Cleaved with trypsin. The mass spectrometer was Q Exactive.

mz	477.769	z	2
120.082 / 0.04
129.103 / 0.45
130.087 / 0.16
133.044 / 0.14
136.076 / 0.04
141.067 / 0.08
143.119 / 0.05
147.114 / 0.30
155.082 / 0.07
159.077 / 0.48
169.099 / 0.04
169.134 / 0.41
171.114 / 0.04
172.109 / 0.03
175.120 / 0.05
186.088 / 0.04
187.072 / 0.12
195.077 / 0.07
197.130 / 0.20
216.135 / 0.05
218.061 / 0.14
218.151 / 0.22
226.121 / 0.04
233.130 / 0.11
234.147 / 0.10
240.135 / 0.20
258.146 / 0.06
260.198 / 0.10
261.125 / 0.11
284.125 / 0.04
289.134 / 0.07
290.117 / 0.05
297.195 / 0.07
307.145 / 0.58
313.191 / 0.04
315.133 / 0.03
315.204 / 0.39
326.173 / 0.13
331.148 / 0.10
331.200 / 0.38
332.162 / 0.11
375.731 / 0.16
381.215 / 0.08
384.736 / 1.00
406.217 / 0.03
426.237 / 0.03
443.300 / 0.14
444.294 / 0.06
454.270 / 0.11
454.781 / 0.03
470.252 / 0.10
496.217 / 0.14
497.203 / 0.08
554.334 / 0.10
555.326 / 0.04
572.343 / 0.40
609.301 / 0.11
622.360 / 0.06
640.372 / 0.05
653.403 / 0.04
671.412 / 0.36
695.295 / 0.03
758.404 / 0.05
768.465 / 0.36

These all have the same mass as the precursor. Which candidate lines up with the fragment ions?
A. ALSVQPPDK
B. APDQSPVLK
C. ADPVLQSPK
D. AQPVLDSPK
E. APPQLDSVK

Answer: C
Matched b and y fragment ions: 1 for A, 5 for B, 8 for C, 2 for D and 2 for E.

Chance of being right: 0.90
Runners-up: ADPVLQPSK, 0.05
Peak identities (best match): 129.103 y1-H2O+ | 130.087 y1-NH3+ | 147.114 y1+ | 159.077 a2+ | 169.134 int(PV-CO) | 187.072 b2+ | 197.130 int(PV) | 284.125 b3+ | 313.191 y3-H2O+ | 331.200 y3+ | 375.731 y7-H2O++ | 384.736 y7++ | 426.237 int(LQSP) | 554.334 y5-H2O+ | 572.343 y5+ | 622.360 int(PVLQSP) | 653.403 y6-H2O+ | 671.412 y6+ | 768.465 y7+